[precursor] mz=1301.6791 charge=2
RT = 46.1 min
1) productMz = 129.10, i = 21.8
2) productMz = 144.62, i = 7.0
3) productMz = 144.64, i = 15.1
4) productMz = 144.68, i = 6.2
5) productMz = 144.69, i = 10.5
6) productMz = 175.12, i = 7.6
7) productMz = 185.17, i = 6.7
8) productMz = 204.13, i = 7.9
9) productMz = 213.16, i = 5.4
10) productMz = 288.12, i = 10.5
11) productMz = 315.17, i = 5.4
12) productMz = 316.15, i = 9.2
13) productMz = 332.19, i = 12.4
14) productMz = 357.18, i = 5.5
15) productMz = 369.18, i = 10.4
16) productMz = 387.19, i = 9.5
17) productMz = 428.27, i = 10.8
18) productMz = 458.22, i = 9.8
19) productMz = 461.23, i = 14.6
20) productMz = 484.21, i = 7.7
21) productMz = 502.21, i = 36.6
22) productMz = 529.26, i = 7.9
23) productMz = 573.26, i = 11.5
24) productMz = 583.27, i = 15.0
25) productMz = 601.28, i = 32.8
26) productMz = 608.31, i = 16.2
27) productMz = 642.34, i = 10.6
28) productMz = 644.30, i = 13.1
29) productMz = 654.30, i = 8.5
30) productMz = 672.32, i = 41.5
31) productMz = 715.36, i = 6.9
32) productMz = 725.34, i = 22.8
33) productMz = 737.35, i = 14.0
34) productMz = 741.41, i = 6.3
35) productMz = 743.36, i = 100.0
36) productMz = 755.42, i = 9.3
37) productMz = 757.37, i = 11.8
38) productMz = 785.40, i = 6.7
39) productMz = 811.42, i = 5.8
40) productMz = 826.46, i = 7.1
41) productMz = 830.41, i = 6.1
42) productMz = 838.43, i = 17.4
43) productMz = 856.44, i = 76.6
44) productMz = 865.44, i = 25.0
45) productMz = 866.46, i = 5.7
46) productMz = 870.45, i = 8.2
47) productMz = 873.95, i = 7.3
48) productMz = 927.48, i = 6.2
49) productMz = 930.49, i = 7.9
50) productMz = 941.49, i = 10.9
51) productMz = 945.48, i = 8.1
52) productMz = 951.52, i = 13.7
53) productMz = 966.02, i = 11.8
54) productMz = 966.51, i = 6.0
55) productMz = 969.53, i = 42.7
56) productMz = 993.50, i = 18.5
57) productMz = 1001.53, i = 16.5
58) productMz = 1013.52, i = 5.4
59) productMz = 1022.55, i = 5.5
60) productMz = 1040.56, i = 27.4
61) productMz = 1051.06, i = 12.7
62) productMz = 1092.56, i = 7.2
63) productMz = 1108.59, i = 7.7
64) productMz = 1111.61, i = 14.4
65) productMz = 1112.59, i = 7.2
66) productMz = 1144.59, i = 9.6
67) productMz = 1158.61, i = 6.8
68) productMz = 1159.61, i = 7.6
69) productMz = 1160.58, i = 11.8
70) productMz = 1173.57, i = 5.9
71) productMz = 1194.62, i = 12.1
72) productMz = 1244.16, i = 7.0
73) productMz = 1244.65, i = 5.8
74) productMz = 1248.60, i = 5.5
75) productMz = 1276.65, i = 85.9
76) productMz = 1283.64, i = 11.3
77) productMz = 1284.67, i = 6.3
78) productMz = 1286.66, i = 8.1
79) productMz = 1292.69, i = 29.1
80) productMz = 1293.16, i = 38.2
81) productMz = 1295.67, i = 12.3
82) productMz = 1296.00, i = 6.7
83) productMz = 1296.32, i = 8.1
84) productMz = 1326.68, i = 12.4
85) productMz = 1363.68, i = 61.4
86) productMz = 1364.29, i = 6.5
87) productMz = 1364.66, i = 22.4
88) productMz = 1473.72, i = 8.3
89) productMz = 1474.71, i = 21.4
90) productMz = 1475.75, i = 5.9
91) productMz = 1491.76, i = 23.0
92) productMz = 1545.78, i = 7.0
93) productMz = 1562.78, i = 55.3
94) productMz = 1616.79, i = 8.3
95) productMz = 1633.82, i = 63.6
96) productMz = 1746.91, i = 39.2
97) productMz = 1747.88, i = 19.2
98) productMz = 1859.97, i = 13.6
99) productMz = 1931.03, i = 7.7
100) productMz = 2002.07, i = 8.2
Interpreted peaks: 743.36 b8, 1276.65 y11, 856.44 b9, 1633.82 y15, 1363.68 y12, 1562.78 y14, 969.53 b10, 672.32 b7, 1746.91 y16, 1293.16 precursor-NH3²⁺, 502.21 b5, 601.28 b6, 1292.69 precursor-H2O²⁺, 1040.56 b11, 865.44 y7, 1491.76 y13, 725.34 b8-H2O, 129.10 y1-H2O, 1474.71 y13-NH3, 993.50 y8, 838.43 b9-H2O, 1001.53 y19²⁺, 608.31 y5, 583.27 b6-H2O, 461.23 y4, 1111.61 b12, 737.35 y6, 951.52 b10-H2O, 1859.97 y17, 1051.06 y20²⁺, 332.19 y3, 1326.68 b14, 1194.62 y23²⁺, 966.02 y18²⁺, 288.12 internal-TAD, 369.18 b4-H2O, 387.19 b4, 316.15 b3, 654.30 b7-H2O, 1473.72 y13-H2O, 1616.79 y15-NH3, 2002.07 y19, 930.49 y17²⁺, 204.13 y2, 1108.59 y21²⁺, 1931.03 y18, 484.21 b5-H2O, 873.95 y16²⁺, 1092.56 y9, 1545.78 y14-NH3, 1244.16 y24²⁺, 715.36 a8, 1022.55 b11-H2O, 357.18 internal-ADVA, 315.17 y3-NH3
Candidates: {"DVTADVAALLAAQSPSVQKEFEQGK": "99%"}
PTMs: none
Formula: C113H184N30O40
Error: +5.8 ppm
Intensity explained: 76%
Backbone bonds with an ion: 22 of 24
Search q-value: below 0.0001
Protein's organism: Akkermansia muciniphila
Precursor neutral mass: 2601.344 Da
Residues the ladder does not order: P15-S16, G24-K25

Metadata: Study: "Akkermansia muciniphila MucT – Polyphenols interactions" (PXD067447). The sample material stems from Akkermansia muciniphila ATCC BAA-835. The sample: strain: MucT (ATCC BAA-835); material: cells; medium: basal medium; treatment: vehicle control; time: 21 h. The digestion used trypsin. The instrument was Orbitrap Exploris 480, and the fragmentation method was HCD.